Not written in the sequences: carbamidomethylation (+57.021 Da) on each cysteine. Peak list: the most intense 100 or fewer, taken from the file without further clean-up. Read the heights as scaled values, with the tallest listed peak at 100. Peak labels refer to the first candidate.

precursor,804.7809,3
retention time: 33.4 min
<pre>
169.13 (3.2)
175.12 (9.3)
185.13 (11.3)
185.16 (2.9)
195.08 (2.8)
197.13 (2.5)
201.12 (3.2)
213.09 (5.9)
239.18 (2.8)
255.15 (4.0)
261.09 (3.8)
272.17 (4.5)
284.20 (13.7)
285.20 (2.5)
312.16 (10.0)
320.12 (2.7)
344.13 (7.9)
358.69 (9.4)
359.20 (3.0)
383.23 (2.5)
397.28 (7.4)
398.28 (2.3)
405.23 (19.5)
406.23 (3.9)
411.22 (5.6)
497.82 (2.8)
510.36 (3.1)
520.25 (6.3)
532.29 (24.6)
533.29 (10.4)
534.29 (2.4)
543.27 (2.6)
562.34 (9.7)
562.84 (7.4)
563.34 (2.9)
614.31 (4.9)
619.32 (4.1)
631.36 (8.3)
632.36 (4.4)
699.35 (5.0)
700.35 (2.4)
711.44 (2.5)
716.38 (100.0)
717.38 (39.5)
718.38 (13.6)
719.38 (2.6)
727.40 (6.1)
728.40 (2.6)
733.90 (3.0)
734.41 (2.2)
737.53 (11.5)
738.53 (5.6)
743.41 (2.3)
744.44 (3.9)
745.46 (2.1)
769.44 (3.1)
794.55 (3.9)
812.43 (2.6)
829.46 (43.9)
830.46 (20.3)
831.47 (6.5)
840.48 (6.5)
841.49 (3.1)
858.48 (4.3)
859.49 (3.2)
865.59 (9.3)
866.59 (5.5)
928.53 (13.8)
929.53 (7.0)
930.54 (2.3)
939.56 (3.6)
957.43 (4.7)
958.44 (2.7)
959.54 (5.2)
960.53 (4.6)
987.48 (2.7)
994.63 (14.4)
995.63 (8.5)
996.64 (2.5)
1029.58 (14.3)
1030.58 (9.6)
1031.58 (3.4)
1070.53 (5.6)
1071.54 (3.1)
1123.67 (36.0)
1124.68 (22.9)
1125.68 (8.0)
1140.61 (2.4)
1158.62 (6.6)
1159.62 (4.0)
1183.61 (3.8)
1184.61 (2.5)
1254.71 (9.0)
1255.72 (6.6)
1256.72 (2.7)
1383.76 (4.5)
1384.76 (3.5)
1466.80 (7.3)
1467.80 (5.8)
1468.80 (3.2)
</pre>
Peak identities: 175.12 y1 +R | 405.23 y3 +VM | 520.25 y4 +D | 619.32 y5 +V | 716.38 y6 +P | 358.69 y6(2+) | 829.46 y7 +I | 928.53 y8 +V | 1029.58 y9 +T | 1158.62 y10 +E | 185.13 b2 +AL | 284.20 b3 +V | 397.28 b4 +I | 510.36 b5 +L | 737.53 b7 +AK[Dimethyl] | 794.55 b8 +G | 865.59 b9 +A | 994.63 b10 +E | 497.82 b10(2+) | 1123.67 b11 +E | 562.34 b11(2+) | 1254.71 b12 +M | 1383.76 b13 +E | 699.35 y6-NH3 | 812.43 y7-NH3 | 1140.61 y10-H2O | 1466.80 b14-H2O | 733.90 b14-H2O(2+) | 169.13 int(PV-CO) | 197.13 int(PV) | 201.12 int(TV) | 261.09 int(EM) | 312.16 int(PVD) | 411.22 int(PVDV) | 285.20 b3 isotope | 359.20 y6(2+) isotope | 398.28 b4 isotope | 406.23 y3 isotope | 562.84 b11(2+) isotope | 563.34 b11(2+) 2nd isotope | 700.35 y6-NH3 isotope | 717.38 y6 isotope | 718.38 y6 2nd isotope | 719.38 y6 3rd isotope | 734.41 b14-H2O(2+) isotope | 738.53 b7 isotope | 830.46 y7 isotope | 831.47 y7 2nd isotope | 866.59 b9 isotope | 929.53 y8 isotope | 930.54 y8 2nd isotope | 995.63 b10 isotope | 996.64 b10 2nd isotope | 1030.58 y9 isotope | 1031.58 y9 2nd isotope | 1124.68 b11 isotope | 1125.68 b11 2nd isotope | 1159.62 y10 isotope | 1255.72 b12 isotope | 1256.72 b12 2nd isotope | 1384.76 b13 isotope | 1467.80 b14-H2O isotope | 1468.80 b14-H2O 2nd isotope
Peptide call: ALVILAK[Dimethyl]GAEEMETVIPVDVMR (highly likely)
Modified residues: dimethylation on K7
Elemental formula: C107H186N26O32S2
Calculated monoisotopic mass: 2411.3168 Da
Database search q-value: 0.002
Taxon: Mus musculus
Precursor neutral mass: 2411.321 Da
Stretches of unproven order: A1-L2, A6-K7, V20-M21

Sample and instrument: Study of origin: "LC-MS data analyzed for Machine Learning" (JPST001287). Material from Mus musculus was analysed. Method study using machine learning to classify true peptide chromatographic peaks versus noise in LC-MS/MS data. Tryptic digests of a single mouse liver were analysed unlabelled for algorithm training and evaluation, and as a 1:1 mixture of light and heavy dimethyl-labelled peptides for a quantitative test. Conditions of this sample: strain: C57BL/6; material: liver; health: healthy adult male; extract: tryptic and Lys-C peptides; mix: light and heavy dimethyl-labelled liver digest 1:1. Proteins were proteolysed with trypsin. The spectra were recorded on Q Exactive.